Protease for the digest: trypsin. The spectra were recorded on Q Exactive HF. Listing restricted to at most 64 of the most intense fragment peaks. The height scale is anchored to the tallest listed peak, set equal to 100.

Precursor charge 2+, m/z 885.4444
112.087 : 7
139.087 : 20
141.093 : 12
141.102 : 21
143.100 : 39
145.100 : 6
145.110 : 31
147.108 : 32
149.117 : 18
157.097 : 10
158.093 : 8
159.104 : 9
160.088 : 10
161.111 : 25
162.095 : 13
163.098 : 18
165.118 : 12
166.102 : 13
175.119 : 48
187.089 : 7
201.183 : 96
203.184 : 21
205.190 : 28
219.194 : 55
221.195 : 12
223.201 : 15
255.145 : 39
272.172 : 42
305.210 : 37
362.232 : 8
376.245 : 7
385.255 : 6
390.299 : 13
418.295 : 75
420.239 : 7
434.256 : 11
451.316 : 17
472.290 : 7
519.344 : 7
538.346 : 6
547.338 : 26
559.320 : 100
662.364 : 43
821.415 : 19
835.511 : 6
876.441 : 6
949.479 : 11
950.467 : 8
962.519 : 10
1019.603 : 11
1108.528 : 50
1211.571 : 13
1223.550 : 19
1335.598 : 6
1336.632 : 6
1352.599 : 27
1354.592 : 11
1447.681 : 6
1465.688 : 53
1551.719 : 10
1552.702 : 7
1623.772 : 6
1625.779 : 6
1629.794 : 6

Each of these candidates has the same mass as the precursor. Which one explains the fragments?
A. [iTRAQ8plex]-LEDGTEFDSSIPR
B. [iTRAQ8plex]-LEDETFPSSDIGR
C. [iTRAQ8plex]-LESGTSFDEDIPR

(A)

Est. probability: 0.99
Fragment ions: 175.12 (y1); 272.17 (y2); 385.26 (y3); 472.29 (y4); 559.32 (y5); 821.42 (y7); 950.47 (y8); 1108.53 (y10); 1223.55 (y11); 1352.60 (y12); 418.30 (b1); 547.34 (b2); 662.36 (b3); 949.48 (b6); 1211.57 (b8); 158.09 (y1-NH3); 255.15 (y2-NH3); 390.30 (a1); 519.34 (a2); 876.44 (parent-H2O²⁺); 112.09 (imm R-NH3); 305.21 (cleaved tag)